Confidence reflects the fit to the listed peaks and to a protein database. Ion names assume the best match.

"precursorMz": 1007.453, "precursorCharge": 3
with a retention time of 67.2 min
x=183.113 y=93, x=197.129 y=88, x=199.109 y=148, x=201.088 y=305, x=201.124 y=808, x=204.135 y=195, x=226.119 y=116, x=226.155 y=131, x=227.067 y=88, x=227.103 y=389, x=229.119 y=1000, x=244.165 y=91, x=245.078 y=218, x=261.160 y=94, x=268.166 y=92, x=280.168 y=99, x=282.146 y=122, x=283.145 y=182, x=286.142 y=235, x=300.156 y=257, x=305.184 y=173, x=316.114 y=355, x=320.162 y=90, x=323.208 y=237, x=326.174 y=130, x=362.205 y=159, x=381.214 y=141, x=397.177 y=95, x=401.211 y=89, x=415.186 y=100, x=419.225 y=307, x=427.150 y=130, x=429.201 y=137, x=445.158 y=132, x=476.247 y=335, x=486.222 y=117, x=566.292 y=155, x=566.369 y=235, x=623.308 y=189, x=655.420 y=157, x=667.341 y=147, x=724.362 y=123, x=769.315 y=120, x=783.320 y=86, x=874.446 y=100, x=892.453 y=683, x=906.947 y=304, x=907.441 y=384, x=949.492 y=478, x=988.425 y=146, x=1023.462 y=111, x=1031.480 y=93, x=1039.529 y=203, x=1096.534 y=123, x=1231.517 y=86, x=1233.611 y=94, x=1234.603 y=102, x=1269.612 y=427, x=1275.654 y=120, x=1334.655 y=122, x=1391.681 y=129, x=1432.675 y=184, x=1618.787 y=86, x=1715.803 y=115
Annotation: b2 = 229.119, a2 = 201.124, y9 = 892.453, internal-AED = 316.114, y5 = 419.225, b3 = 300.156, internal-DLG = 286.142, y10 = 1039.529, y3 = 305.184, y4 = 362.205, y6 = 566.292, y7 = 667.341, b4 = 429.201, internal-EAED = 445.158, y13 = 1391.681, b3-H2O = 282.146, internal-EDLG = 415.186, y9-H2O = 874.446, y5-H2O = 401.211
Likeliest peptide: VEAEDLGIYYC[+57.0215]WQ[+0.9840]NTHFPQTFGGGTK selected as M+1 (confidence 0.40); VEAEDLGIYYC[+57.0215]WQ[+0.9840]N[+0.9840]THFPQTFGGGTK (confidence 0.30); VEAEDLGIYYC[+57.0215]WQN[+0.9840]THFPQTFGGGTK selected as M+1 (confidence 0.10)
The extra dalton could be deamidation or an isotope peak.

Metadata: The protease here was trypsin. Measured on Q Exactive (HCD).